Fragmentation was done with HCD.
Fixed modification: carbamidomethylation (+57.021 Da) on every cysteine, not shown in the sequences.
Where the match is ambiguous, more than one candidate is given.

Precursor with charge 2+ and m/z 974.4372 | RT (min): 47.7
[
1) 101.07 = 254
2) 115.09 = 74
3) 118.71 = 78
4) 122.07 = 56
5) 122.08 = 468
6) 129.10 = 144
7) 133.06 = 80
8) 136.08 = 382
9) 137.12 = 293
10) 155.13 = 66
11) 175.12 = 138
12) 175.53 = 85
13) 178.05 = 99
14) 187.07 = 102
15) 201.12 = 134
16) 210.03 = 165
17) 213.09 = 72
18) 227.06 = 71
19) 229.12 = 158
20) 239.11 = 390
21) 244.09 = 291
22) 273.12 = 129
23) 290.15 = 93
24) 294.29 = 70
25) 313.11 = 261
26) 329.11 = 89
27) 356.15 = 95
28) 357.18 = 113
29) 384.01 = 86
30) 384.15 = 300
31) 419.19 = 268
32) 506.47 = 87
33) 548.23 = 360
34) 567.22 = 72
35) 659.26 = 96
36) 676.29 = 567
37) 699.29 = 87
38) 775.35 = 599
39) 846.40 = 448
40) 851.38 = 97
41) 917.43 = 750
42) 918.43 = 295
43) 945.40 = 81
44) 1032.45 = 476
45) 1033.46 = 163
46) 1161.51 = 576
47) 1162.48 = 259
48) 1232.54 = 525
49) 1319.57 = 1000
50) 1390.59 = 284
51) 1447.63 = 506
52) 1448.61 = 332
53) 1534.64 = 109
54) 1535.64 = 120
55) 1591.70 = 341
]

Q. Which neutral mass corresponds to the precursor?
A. Taking the proton mass 1.00728 off the m/z and then multiplying by 2 gives 1946.860 Da.

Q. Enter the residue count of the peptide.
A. 19 residues long.

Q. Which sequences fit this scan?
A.
1. LDQGSGASAEDAAVQEERD - 0.99

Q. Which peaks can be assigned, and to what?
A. 290.15 [y(2)]; 419.19 [y(3)]; 548.23 [y(4)]; 676.29 [y(5)]; 775.35 [y(6)]; 846.40 [y(7)]; 917.43 [y(8)]; 1032.45 [y(9)]; 1161.51 [y(10)]; 1232.54 [y(11)]; 1319.57 [y(12)]; 1390.59 [y(13)]; 1447.63 [y(14)]; 1534.64 [y(15)]; 1591.70 [y(16)]; 229.12 [b(2)]; 357.18 [b(3)]; 273.12 [y(2)-NH3]; 659.26 [y(5)-NH3]; 851.38 [y(17)-H2O^2]; 699.29 [b(8)-NH3]; 201.12 [a(2)]; 187.07 [DA internal]; 244.09 [DQ internal]; 101.07 [imm. Q]; 1535.64 [y(15) 13C]

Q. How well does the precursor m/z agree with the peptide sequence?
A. The computed m/z is 974.4300; the error is therefore +7.4 ppm.

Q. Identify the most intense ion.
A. At m/z 1319.57 the ion is y(12), which denotes the last 12 residues (SAEDAAVQEERD), charge 1+.

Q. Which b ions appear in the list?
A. b2 and b3.